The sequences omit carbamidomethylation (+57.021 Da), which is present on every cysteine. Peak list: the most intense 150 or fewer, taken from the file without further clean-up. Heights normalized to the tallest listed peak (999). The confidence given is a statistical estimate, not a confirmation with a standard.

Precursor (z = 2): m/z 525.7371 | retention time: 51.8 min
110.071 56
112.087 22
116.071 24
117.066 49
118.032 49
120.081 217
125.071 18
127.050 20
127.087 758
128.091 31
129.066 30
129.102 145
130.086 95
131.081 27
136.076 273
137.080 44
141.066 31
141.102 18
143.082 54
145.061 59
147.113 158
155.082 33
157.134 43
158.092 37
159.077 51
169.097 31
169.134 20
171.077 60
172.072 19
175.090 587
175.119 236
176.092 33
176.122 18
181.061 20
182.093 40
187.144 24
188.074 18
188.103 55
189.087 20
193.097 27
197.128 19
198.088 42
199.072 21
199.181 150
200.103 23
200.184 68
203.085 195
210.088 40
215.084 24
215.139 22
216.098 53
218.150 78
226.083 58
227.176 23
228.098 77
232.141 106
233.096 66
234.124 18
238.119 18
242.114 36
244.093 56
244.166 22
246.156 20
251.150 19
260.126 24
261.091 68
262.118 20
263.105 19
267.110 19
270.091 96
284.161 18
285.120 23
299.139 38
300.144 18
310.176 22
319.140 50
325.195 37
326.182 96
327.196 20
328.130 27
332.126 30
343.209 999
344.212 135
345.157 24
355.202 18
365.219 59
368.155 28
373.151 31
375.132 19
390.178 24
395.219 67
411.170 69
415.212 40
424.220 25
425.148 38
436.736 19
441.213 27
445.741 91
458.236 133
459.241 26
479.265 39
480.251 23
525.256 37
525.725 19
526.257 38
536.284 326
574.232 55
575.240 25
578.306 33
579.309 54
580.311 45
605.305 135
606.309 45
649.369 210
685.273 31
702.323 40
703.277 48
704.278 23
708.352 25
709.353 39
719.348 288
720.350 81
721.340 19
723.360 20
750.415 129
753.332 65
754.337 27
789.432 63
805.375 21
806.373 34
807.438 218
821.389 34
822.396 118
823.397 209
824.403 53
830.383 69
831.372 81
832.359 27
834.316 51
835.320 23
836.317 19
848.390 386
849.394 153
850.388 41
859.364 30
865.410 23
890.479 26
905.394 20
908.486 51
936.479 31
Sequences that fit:
#1 AMENFDPAR, 99%
Elemental formula: C44H67N13O15S | Precursor error: -0.4 ppm | Matched intensity: 37% | Bonds covered: 7 of 8 | Observed mass: 1049.460 Da | Residues the ladder does not order: A1-M2
Fragment annotation:
112.09  imm(R-NH3)
120.08  imm(F)
158.09  y1-NH3
175.09  a2
175.12  y1
176.09  a2 isotope
176.12  y1 isotope
203.09  b2
246.16  y2
326.18  y3-NH3
332.13  b3
343.21  y3
344.21  y3 isotope
375.13  MEN internal
441.21  y4-NH3
458.24  y4
459.24  y4 isotope
605.31  y5
606.31  y5 isotope
702.32  y6-NH3
719.35  y6
720.35  y6 isotope
830.38  y7-H2O
831.37  y7-NH3
848.39  y7
849.39  y7 isotope

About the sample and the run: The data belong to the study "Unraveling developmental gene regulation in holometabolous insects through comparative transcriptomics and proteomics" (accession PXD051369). Material from Bombyx mori was analysed. Sample details: material: whole animal; time: egg, freshly laid (white); stage: egg. Peptides were produced with trypsin as the protease. The instrument in this experiment was Orbitrap Exploris 480; ions were fragmented by HCD.